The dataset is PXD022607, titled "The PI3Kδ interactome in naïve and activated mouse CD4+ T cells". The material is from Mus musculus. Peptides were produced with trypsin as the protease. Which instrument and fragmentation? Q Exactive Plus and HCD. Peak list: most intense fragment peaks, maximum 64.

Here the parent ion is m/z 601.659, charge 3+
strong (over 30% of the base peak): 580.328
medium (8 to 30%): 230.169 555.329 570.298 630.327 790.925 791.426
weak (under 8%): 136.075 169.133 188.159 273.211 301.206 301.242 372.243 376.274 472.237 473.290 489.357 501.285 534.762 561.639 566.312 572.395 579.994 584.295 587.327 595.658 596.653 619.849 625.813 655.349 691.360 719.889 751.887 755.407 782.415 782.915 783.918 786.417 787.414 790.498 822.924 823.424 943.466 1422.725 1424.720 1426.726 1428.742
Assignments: no assignments
Match: not identified
Observed mass: 1801.955 Da